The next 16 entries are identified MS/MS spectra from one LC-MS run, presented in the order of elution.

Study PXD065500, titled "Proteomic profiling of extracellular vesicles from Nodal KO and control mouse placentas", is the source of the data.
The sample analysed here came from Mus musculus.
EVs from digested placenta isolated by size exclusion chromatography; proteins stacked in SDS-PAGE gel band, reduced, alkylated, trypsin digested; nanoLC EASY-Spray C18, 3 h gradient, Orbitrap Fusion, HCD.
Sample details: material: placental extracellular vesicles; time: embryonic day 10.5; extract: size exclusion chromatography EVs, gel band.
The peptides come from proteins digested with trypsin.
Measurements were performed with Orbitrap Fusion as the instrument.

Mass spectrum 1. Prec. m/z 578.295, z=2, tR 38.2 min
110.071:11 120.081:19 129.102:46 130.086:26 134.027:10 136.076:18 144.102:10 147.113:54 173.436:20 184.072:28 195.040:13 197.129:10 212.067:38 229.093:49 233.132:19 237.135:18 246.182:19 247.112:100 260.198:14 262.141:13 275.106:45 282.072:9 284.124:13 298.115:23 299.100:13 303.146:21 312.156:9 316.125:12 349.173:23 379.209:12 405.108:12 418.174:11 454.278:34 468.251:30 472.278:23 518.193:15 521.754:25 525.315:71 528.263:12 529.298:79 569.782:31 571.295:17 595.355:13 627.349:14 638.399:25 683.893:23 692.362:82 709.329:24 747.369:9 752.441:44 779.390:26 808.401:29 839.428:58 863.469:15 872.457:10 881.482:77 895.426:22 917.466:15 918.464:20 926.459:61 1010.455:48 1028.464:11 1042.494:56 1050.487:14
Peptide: LC[+58.0055]ENIAGHLK
Estimated probability: 90%
Annotated peaks: imm. H at 110.07; y1-18 at 129.10; y1-17 at 130.09; y1 at 147.11; a2 at 247.11; y2 at 260.20; b2 at 275.11; internal IAGH at 379.21; internal C[+58.0055]EN at 405.11; y4 at 454.28; b4 at 518.19; y9^2 at 521.75; y5 at 525.32; parent-17^2 at 569.78; y6 at 638.40; y7 at 752.44; y8-18 at 863.47; y8 at 881.48; y9 at 1042.49
Likely co-fragmented peptide: NNSFYGPEVK (2+), giving b2 at 229.09; y2 at 246.18; b3 at 316.13; y4 at 472.28; y5 at 529.30; y6 at 692.36; y7 at 839.43; y8 at 926.46

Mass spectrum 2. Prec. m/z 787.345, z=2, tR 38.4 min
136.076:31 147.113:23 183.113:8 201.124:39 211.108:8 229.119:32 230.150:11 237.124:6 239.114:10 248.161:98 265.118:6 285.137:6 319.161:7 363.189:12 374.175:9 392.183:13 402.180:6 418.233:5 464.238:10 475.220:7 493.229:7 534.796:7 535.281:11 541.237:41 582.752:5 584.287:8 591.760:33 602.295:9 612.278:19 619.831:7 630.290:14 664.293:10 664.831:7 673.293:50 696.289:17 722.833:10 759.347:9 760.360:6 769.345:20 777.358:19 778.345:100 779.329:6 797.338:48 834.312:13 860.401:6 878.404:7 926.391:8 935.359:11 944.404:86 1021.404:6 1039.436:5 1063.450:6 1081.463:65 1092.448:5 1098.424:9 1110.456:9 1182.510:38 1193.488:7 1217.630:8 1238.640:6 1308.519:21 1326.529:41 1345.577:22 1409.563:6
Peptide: EVYTHFTC[+58.0055]ATDTK
Estimated probability: 90%
Taxon: Mus musculus
Annotated peaks: imm. Y at 136.08; y1 at 147.11; a2 at 201.12; b2-18 at 211.11; b2 at 229.12; y2-18 at 230.15; internal YT-28 at 237.12; internal TH at 239.11; y2 at 248.16; internal YT at 265.12; internal HF at 285.14; y3 at 363.19; b3-18 at 374.18; b3 at 392.18; internal YTH at 402.18; y4 at 464.24; b4-18 at 475.22; b4 at 493.23; y5 at 535.28; y9^2 at 541.24; y10-18^2 at 582.75; y10^2 at 591.76; a5 at 602.30; b5-18 at 612.28; b5 at 630.29; y11-18^2 at 664.29; y11^2 at 673.29; y6 at 696.29; y12^2 at 722.83; b6-18 at 759.35; b6-18 isotope at 760.36; b6 at 777.36; parent-18^2 at 778.35; y7-18 at 779.33; y7 at 797.34; b7-18 at 860.40; b7 at 878.40; y8-18 at 926.39; y8 at 944.40; b8-18 at 1021.40; y9-18 at 1063.45; y9 at 1081.46; b9-18 at 1092.45; b9 at 1110.46; y10 at 1182.51; b10-18 at 1193.49; b11-18 at 1308.52; b11 at 1326.53; y11 at 1345.58; b12-18 at 1409.56

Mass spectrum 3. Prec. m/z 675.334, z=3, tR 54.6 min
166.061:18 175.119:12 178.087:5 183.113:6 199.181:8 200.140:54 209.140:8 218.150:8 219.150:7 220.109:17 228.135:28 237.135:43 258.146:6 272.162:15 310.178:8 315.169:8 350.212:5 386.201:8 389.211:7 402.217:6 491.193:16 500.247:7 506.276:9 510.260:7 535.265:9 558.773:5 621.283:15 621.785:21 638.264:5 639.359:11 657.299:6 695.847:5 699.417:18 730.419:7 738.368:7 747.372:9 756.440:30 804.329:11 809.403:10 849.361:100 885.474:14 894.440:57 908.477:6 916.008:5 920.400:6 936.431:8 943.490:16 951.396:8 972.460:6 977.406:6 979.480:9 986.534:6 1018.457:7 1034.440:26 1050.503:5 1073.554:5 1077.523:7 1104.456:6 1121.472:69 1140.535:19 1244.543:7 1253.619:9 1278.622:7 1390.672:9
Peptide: VHPNSVHIC[+58.0055]AVAVEYEAK
Estimated probability: 90%
Taxon: Mus musculus
Annotated peaks: y2-18 at 200.14; a2 at 209.14; y2 at 218.15; b2 at 237.14; b7^2 at 386.20; y4 at 510.26; b5 at 535.27; b10^2 at 558.77; y5-18 at 621.28; y12^2 at 695.85; y6 at 738.37; y7 at 809.40; y16^2 at 894.44; y8 at 908.48; y10 at 1140.54; y11 at 1253.62; y12 at 1390.67

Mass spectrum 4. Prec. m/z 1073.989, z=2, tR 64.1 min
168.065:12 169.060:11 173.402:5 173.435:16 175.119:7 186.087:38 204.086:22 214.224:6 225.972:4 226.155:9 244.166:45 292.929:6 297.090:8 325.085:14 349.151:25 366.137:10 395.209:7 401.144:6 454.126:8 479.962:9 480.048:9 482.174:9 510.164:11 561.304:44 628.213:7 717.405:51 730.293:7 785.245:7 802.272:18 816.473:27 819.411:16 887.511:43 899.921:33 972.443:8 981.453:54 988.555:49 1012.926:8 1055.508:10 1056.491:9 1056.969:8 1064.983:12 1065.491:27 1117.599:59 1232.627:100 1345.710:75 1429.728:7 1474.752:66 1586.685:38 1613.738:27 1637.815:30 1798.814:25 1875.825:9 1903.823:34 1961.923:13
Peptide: GQYC[+58.0055]YELDETAVRPGYPK
Estimated probability: 90%
Taxon: Mus musculus
Annotated peaks: b2-17 at 169.06; b2 at 186.09; y2-18 at 226.16; y2 at 244.17; internal YC[+58.0055]-28 at 297.09; internal YC[+58.0055] at 325.09; b3 at 349.15; internal C[+58.0055]YE at 454.13; a4 at 482.17; b4 at 510.16; y5 at 561.30; y6 at 717.41; b6-17 at 785.25; b6 at 802.27; y7 at 816.47; y14^2 at 819.41; y8 at 887.51; y15^2 at 899.92; y16-18^2 at 972.44; y16^2 at 981.45; y9 at 988.56; parent-18^2 at 1064.98; parent-18^2 isotope at 1065.49; y10 at 1117.60; y11 at 1232.63; y12 at 1345.71; y13 at 1474.75; b13 at 1586.69; y14 at 1637.82; a16 at 1875.83; b16 at 1903.82

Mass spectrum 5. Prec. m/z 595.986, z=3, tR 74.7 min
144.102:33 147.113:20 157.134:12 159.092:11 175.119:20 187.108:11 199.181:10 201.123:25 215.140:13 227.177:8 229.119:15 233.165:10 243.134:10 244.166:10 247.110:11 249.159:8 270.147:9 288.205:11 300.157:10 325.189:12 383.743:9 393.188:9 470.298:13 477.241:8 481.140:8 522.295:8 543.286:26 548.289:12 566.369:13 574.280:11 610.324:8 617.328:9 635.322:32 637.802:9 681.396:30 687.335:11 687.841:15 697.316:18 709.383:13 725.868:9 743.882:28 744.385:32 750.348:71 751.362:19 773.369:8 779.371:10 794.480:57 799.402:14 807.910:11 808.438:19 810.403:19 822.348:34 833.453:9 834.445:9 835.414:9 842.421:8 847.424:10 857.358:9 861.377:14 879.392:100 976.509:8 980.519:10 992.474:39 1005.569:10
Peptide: VEKIPGGIIEDSC[+58.0055]VLR
Estimated probability: 90%
Taxon: Mus musculus
Annotated peaks: y1 at 175.12; internal II-28 at 199.18; a2 at 201.12; internal IE-28 at 215.14; internal II at 227.18; b2 at 229.12; internal IE at 243.13; y2 at 288.21; internal IPGG at 325.19; b4 at 470.30; y4 at 548.29; y5 at 635.32; b7 at 681.40; y6 at 750.35; y6 isotope at 751.36; b8 at 794.48; y7-18 at 861.38; y7 at 879.39; y8 at 992.47

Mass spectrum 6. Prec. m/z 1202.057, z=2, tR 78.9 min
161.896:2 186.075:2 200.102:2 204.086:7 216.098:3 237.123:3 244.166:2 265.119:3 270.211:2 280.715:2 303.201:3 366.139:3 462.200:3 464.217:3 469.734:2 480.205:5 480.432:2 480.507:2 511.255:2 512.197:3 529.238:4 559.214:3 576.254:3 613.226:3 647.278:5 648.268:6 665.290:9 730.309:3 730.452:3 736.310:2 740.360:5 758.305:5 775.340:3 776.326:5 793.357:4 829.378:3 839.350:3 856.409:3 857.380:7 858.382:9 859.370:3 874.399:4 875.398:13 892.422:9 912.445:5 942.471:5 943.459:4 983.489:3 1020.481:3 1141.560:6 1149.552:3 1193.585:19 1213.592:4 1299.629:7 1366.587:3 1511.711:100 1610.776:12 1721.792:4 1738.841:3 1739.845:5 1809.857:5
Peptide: TYNTNAQVPDSAGTATAYLC[+58.0055]GVK
Estimated probability: 90%
Annotated peaks: internal AQ at 200.10; internal NT at 216.10; a2 at 237.12; b2 at 265.12; y3 at 303.20; b4-18 at 462.20; y4 at 464.22; b4 at 480.21; b5-18 at 576.25; b6-18 at 647.28; b6-17 at 648.27; b6 at 665.29; y6 at 740.36; b7-18 at 775.34; b7-17 at 776.33; b7 at 793.36; b8-18 at 874.40; b8-17 at 875.40; b8 at 892.42; y8 at 912.45; y9 at 983.49; y11 at 1141.56; y13 at 1299.63; y15 at 1511.71; y16 at 1610.78; y17-17 at 1721.79; y17 at 1738.84; y17 isotope at 1739.85; y18 at 1809.86

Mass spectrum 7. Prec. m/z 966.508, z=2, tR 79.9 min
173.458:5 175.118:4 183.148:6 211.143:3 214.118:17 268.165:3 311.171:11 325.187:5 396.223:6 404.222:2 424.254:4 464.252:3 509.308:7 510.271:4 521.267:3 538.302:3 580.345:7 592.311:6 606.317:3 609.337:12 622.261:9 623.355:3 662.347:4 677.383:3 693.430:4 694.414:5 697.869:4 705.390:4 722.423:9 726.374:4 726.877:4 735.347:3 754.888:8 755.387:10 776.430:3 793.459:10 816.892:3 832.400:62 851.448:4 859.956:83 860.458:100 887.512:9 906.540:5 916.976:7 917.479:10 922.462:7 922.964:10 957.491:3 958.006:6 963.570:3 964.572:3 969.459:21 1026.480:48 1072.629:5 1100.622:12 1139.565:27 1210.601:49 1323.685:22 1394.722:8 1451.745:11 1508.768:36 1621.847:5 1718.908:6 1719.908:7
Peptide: VNPLGGAIALGHPLGC[+58.0055]TGAR
Estimated probability: 90%
Annotated peaks: y1 at 175.12; internal PL-28 at 183.15; internal PL at 211.14; b2 at 214.12; internal PLG at 268.17; b3 at 311.17; internal NPL at 325.19; internal PLGGA at 396.22; y4 at 404.22; b4 at 424.25; b5-17 at 464.25; internal PLGGAI at 509.31; b6 at 538.30; b7-17 at 592.31; b7 at 609.34; y6 at 622.26; y13^2 at 662.35; y14^2 at 697.87; b8-17 at 705.39; b8 at 722.42; y15^2 at 726.37; y15^2 isotope at 726.88; y7 at 735.35; y16^2 at 754.89; y16^2 isotope at 755.39; b9-17 at 776.43; b9 at 793.46; y8 at 832.40; y18-17^2 at 851.45; y18^2 at 859.96; y18^2 isotope at 860.46; b10 at 906.54; y19^2 at 916.98; y19^2 isotope at 917.48; parent-17^2 at 958.01; b11 at 963.57; b11 isotope at 964.57; y9 at 969.46; y10 at 1026.48; a12 at 1072.63; b12 at 1100.62; y11 at 1139.57; y12 at 1210.60; y13 at 1323.69; y14 at 1394.72; y15 at 1451.75; y16 at 1508.77; y17 at 1621.85; y18 at 1718.91; y18 isotope at 1719.91

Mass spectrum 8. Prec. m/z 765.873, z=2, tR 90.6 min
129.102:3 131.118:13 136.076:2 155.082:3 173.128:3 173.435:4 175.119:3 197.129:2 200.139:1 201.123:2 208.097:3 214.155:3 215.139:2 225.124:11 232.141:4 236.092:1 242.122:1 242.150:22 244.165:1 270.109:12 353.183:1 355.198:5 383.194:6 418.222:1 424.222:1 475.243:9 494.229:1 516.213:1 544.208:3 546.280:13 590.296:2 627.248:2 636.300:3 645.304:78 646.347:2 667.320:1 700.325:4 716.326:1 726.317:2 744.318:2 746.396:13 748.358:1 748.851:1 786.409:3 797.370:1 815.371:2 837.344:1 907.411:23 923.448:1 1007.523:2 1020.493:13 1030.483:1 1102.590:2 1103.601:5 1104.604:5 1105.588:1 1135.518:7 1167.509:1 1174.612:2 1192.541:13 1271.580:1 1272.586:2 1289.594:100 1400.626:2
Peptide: LQPGDLC[+58.0055]TVAGWGR
Estimated probability: 90%
Taxon: Mus musculus
Annotated peaks: internal PG at 155.08; internal TV-28 at 173.13; y1 at 175.12; internal TV at 201.12; a2 at 214.16; b2-17 at 225.12; y2 at 232.14; b2 at 242.15; internal PGD at 270.11; internal PGDL at 383.19; y3 at 418.22; y4 at 475.24; b5-17 at 494.23; internal PGDLC[+58.0055] at 544.21; y5 at 546.28; y12-18^2 at 636.30; y12^2 at 645.30; y13-18^2 at 700.33; y7 at 746.40; y8 at 907.41; y9 at 1020.49; y10 at 1135.52; y11 at 1192.54; y12-18 at 1271.58; y12-18 isotope at 1272.59; y12 at 1289.59; y13-17 at 1400.63

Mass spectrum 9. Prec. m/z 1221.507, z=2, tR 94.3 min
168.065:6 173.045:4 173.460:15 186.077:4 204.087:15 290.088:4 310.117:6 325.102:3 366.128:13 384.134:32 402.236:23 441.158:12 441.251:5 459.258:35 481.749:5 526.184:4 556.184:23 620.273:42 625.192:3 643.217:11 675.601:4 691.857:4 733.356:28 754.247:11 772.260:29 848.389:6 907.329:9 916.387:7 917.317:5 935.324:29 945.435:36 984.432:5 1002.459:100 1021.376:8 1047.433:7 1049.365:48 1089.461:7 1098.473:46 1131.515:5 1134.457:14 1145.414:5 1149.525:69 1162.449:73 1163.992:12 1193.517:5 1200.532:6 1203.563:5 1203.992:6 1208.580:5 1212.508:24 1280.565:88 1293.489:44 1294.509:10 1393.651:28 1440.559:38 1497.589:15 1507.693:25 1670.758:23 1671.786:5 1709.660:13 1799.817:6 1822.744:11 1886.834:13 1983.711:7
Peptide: DMHGDSEYNIMFGPDIC[+58.0055]GPGTK
Estimated probability: 90%
Taxon: Mus musculus
Annotated peaks: internal HGD at 310.12; b3-18 at 366.13; b3 at 384.13; y4 at 402.24; b4 at 441.16; y5-18 at 441.25; y5 at 459.26; b5 at 556.18; y6 at 620.27; b6 at 643.22; y7 at 733.36; b7-18 at 754.25; b7 at 772.26; y8 at 848.39; a8 at 907.33; b8-18 at 917.32; b8 at 935.32; y9 at 945.44; y10 at 1002.46; a9 at 1021.38; b9 at 1049.37; y20-18^2 at 1089.46; y20^2 at 1098.47; y11-18 at 1131.52; a10 at 1134.46; b10-17 at 1145.41; y11 at 1149.53; b10 at 1162.45; y21^2 at 1163.99; parent-18^2 at 1212.51; y12 at 1280.57; b11 at 1293.49; b11 isotope at 1294.51; y13 at 1393.65; b12 at 1440.56; b13 at 1497.59; y14 at 1507.69; y15 at 1670.76; y15 isotope at 1671.79; b15 at 1709.66; y16 at 1799.82; b16 at 1822.74; y17 at 1886.83

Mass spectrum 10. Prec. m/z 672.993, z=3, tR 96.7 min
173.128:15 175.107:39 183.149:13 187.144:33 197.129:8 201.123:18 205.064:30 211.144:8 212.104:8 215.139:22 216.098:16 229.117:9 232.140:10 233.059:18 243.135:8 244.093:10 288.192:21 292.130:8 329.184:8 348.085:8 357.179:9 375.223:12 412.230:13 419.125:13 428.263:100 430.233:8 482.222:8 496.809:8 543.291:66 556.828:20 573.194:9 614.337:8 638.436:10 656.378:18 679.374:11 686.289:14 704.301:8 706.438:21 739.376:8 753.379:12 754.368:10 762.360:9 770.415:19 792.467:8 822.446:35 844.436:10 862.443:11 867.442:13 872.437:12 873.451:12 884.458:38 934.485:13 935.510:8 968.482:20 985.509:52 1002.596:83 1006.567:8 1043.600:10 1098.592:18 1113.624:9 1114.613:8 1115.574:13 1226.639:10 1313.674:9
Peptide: AC[+58.0055]ADATLSQITNNIDPVGR
Estimated probability: 90%
Taxon: Mus musculus
Annotated peaks: internal LS-28 at 173.13; internal TL-28 at 187.14; internal PV at 197.13; internal LS at 201.12; a2 at 205.06; internal TL at 215.14; internal SQ at 216.10; internal ID at 229.12; y2 at 232.14; b2 at 233.06; internal LSQ at 329.18; internal C[+58.0055]AD at 348.09; b4 at 419.13; y4 at 428.26; internal TLSQ at 430.23; y5 at 543.29; b6-18 at 573.19; y6 at 656.38; b7-18 at 686.29; b7 at 704.30; y7-17 at 753.38; y7 at 770.42; y8-17 at 867.44; y8 at 884.46; y9-17 at 968.48; y9 at 985.51; y10 at 1098.59; y11 at 1226.64; y12 at 1313.67

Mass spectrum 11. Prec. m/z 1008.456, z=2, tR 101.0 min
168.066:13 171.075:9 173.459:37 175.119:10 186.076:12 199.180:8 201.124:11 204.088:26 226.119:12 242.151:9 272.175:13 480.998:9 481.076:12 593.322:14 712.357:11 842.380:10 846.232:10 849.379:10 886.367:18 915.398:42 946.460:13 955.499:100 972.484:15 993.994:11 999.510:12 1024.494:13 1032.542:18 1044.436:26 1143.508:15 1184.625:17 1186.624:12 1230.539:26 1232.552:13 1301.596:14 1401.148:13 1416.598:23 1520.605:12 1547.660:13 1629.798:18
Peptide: LIQNMDASVEPC[+58.0055]TDFFK
Estimated probability: 90%
Taxon: Mus musculus
Annotated peaks: a2 at 199.18; y15-18^2 at 886.37; y7 at 915.40; b9 at 972.48; y8 at 1044.44; y9 at 1143.51; y10 at 1230.54; y11 at 1301.60; y12 at 1416.60; y13 at 1547.66

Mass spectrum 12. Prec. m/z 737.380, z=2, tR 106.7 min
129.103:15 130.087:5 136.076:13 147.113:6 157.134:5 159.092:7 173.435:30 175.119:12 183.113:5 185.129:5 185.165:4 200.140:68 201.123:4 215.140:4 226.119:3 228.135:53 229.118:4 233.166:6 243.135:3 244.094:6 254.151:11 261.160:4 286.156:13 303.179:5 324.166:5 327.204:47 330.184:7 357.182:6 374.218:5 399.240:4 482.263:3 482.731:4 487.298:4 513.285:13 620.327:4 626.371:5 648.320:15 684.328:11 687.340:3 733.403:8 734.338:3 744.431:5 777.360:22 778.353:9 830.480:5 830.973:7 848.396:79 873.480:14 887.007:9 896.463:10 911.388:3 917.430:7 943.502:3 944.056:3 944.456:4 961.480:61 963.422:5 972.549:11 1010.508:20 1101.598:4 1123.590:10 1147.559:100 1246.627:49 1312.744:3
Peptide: NIVWIAEC[+58.0055]IAQR
Estimated probability: 90%
Taxon: Mus musculus
Annotated peaks: internal IA-28 at 157.13; imm. W at 159.09; y1 at 175.12; internal IA at 185.13; a2 at 200.14; b2 at 228.14; y2-17 at 286.16; y2 at 303.18; b3 at 327.20; y3 at 374.22; internal IVW at 399.24; y4 at 487.30; b4 at 513.29; b5 at 626.37; y5 at 648.32; y6 at 777.36; y6 isotope at 778.35; y7 at 848.40; y8-17 at 944.46; y8 at 961.48; y9 at 1147.56; y10 at 1246.63

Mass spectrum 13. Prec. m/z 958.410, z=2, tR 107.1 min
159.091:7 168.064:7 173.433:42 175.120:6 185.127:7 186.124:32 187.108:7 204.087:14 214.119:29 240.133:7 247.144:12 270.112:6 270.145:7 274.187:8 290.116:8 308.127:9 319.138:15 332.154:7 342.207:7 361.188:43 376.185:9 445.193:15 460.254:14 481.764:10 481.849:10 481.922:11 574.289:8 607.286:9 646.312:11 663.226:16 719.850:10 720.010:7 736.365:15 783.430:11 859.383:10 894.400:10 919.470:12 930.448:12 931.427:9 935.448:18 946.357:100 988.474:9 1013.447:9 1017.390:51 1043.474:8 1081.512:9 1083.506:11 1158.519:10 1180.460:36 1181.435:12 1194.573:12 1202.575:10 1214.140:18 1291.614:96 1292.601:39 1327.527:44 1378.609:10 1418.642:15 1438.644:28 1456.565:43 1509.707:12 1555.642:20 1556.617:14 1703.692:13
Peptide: NVFVEFYAPWC[+58.0055]GHC[+58.0055]K
Estimated probability: 90%
Taxon: Mus musculus
Annotated peaks: imm. W at 159.09; a2 at 186.12; b2 at 214.12; internal VF at 247.14; y2-18 at 290.12; y2 at 308.13; b3 at 361.19; internal FVE at 376.19; y3 at 445.19; b4 at 460.25; y5 at 663.23; b6 at 736.37; y7 at 946.36; y8 at 1017.39; y9 at 1180.46; y10 at 1327.53; y11 at 1456.57; y12 at 1555.64

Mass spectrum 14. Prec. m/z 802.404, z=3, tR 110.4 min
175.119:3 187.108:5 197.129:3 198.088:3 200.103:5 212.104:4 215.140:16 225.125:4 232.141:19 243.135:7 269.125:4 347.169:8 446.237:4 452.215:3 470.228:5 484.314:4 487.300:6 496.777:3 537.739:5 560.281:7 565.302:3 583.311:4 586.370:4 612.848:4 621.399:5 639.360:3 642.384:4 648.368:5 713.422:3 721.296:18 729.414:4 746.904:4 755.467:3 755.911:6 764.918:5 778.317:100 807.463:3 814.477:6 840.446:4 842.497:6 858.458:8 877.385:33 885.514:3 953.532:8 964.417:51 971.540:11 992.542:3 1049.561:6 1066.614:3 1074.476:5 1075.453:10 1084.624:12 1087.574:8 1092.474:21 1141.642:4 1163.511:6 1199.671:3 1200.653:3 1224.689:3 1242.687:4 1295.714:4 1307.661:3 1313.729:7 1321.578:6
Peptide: ELSGTIKEILGTAQSVGC[+58.0055]NVDGR
Estimated probability: 90%
Taxon: Mus musculus
Annotated peaks: y1 at 175.12; internal SV at 187.11; internal AQ at 200.10; a2 at 215.14; b2-18 at 225.13; y2 at 232.14; b2 at 243.14; y3 at 347.17; y4 at 446.24; b5-18 at 470.23; internal IKEI at 484.31; y10-18^2 at 537.74; y5 at 560.28; b6-18 at 583.31; b12-18^2 at 612.85; b13-18^2 at 648.37; y6 at 721.30; b7 at 729.41; b15-18^2 at 755.91; b15^2 at 764.92; y7 at 778.32; b8-18 at 840.45; b8 at 858.46; y8 at 877.39; b9-18 at 953.53; y9 at 964.42; b9 at 971.54; b10-18 at 1066.61; y10-18 at 1074.48; y10-17 at 1075.45; b10 at 1084.62; y10 at 1092.47; b11 at 1141.64; y11 at 1163.51; b12-18 at 1224.69; b12 at 1242.69; b13-18 at 1295.71; b13 at 1313.73; y13 at 1321.58

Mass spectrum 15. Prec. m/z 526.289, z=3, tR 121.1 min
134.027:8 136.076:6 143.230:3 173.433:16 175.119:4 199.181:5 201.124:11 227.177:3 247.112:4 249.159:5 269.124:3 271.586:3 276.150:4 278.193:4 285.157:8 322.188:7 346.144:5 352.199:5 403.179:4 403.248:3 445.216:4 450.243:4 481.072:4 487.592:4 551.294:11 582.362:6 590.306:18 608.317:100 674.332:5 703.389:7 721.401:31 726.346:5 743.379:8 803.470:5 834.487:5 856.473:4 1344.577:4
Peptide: VGQLLAC[+58.0055]LIGTQFR
Estimated probability: 90%
Taxon: Mus musculus
Annotated peaks: y1 at 175.12; internal LL-28 at 199.18; internal LL at 227.18; y4^2 at 276.15; b3 at 285.16; y2 at 322.19; internal LAC[+58.0055] at 346.14; y6-18^2 at 352.20; internal C[+58.0055]LIG at 445.22; y3 at 450.24; y4 at 551.29; b6 at 582.36; y5 at 608.32; y6-18 at 703.39; y6 at 721.40; b7-17 at 726.35; b7 at 743.38; y7 at 834.49

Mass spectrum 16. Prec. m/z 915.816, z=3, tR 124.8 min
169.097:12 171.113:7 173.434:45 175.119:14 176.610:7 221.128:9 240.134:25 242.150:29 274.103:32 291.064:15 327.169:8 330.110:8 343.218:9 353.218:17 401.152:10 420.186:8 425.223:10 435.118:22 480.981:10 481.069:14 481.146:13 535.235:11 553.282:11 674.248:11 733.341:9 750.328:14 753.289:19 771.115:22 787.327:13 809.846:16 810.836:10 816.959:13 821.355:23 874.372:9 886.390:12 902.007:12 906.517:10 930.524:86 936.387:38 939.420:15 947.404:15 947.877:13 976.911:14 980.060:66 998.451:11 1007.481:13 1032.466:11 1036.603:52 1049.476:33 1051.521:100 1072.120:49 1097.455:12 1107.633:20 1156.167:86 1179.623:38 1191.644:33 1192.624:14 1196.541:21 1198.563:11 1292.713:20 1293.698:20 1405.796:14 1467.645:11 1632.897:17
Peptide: SGEC[+58.0055]PAALVGGINLLLKPNTSVQFMK
Estimated probability: 90%
Taxon: Mus musculus
Annotated peaks: internal PA at 169.10; internal GI at 171.11; internal PAA at 240.13; b3 at 274.10; internal EC[+58.0055] at 291.06; internal C[+58.0055]PA at 330.11; internal PAAL at 353.22; internal C[+58.0055]PAA at 401.15; y3 at 425.22; b4 at 435.12; y4 at 553.28; b7 at 674.25; b8 at 787.33; y14^2 at 816.96; b9 at 886.39; y16^2 at 902.01; y17^2 at 930.52; y18^2 at 980.06; y19^2 at 1036.60; y9 at 1051.52; y20^2 at 1072.12; y21^2 at 1107.63; y22^2 at 1156.17; y10 at 1179.62; y11 at 1292.71; y11 isotope at 1293.70; y12 at 1405.80; y14 at 1632.90